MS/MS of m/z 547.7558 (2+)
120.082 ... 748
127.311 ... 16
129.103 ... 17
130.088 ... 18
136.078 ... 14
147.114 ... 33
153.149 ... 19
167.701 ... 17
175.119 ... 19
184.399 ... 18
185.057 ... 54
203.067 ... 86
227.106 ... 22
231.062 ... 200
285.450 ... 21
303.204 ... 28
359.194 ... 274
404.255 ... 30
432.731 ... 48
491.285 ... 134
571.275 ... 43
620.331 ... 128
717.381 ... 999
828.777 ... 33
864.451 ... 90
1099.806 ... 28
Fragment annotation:
* 147.114 = y1 +K
* 303.204 = y3 +GV
* 404.255 = y4 +T
* 491.285 = y5 +S
* 620.331 = y6 +E
* 717.381 = y7 +P
* 359.194 = y7^2+
* 864.451 = y8 +F
* 432.731 = y8^2+
* 231.062 = b2 +DD
* 129.103 = y1-H2O
* 130.088 = y1-NH3
* 203.067 = a2
* 571.275 = internal PESTGV
* 120.082 = immonium F
Suggested sequence: DDFPESTGVK
ID confidence: secure
PTMs: none
Elemental formula: C47H71N11O19
Calculated mass: 1093.4928 Da
Explained intensity: 92%
Backbone bonds with an ion: 7 of 9
Organism: Homo sapiens
Precursor neutral mass: 1093.497 Da

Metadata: This sample is of Homo sapiens origin. For these spectra the fragmentation method was HCD.